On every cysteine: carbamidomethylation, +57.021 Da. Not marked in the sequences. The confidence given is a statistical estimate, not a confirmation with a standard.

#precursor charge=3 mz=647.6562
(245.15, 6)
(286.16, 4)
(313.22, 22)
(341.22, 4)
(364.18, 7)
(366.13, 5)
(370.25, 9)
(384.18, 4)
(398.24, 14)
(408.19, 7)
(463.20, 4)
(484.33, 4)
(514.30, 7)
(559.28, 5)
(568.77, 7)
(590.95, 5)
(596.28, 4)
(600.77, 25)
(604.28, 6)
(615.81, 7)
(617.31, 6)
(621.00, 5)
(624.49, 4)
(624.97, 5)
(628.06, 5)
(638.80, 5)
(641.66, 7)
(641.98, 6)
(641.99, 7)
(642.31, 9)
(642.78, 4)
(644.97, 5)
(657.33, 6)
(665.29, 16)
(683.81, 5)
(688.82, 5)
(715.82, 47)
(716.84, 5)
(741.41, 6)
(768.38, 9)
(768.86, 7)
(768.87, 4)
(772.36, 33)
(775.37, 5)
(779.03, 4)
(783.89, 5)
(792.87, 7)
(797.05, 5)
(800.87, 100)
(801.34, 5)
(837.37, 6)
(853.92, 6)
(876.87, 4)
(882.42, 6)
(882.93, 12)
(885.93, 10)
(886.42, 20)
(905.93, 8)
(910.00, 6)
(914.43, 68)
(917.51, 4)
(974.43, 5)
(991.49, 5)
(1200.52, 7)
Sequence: IGGIGITEPEHGSDAVNM[Oxidation]K
P(correct): 0.99
Molecular formula: C81H133N23O30S
Precursor mass error: +8.1 ppm
Explained intensity: 67%
Bond coverage: 10 of 18
Protein match: Crotonobetainyl-CoA reductase (NEF87_003131, A0ABY6HW85)
Location: 148-166
Peak labels: 313.22 a4, 341.22 b4, 398.24 b5, 408.19 y3, 514.30 y5-CH4SO, 568.77 y11-CH4SO(2+), 590.95 y17(3+), 600.77 y11(2+), 615.81 b13-H2O(2+), 641.66 parent-H2O(3+), 641.98 parent-NH3(3+), 642.31 parent-NH3(3+) isotope, 665.29 y12(2+), 683.81 y13-CH4SO(2+), 715.82 y13(2+), 741.41 b8, 768.86 y15-CH4SO(2+), 772.36 y14(2+), 800.87 y15(2+), 837.37 y8, 853.92 y17-CH4SO(2+), 885.93 y17(2+), 905.93 y18-NH3(2+), 914.43 y18(2+), 974.43 y9, 1200.52 y11

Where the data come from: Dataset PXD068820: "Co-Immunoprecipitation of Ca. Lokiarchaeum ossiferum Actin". Organism: Candidatus Lokiarchaeum ossiferum. The digest was prepared with trypsin. Spectrometer: timsTOF HT.